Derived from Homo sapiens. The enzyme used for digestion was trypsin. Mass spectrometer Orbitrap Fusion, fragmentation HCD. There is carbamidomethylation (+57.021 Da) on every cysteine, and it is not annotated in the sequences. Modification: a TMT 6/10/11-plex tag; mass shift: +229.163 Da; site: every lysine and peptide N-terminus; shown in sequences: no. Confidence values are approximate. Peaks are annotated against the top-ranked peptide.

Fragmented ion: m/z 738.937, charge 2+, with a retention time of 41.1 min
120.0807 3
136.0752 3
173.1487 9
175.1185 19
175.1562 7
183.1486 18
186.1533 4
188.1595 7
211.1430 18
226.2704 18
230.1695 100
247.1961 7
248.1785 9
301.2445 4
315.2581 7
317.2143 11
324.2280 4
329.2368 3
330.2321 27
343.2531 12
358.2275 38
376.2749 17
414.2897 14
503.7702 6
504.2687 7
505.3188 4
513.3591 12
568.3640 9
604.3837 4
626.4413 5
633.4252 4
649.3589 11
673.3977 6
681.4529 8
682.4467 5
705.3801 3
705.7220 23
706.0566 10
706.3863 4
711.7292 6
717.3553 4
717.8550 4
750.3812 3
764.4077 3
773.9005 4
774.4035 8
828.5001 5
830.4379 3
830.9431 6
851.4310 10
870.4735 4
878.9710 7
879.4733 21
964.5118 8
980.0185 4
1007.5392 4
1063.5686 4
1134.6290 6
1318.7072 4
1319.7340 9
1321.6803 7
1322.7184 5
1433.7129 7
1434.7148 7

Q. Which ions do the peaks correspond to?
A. whole tag at 230.1695; a1 at 315.2581; b1 at 343.2531; y1 at 376.2749; b2 at 414.2897; y2 at 505.3188; b3 at 513.3591; b4 at 626.4413; b6 at 828.5001; y6 at 851.4310; y7 at 964.5118; y8 at 1063.5686; y9 at 1134.6290

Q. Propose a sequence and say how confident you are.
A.
1. LAVISDSGEK	0.99

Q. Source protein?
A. Histone-lysine N-methyltransferase 2A (KMT2A, Q03164), residues 2949 to 2958.

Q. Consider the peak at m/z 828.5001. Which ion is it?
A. The peak at m/z 828.5001 is assigned to b6, which represents the first 6 residues (LAVISD), charge 1+.

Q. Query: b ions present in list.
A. b1, b2, b3, b4 and b6.

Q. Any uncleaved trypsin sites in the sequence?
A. No missed sites.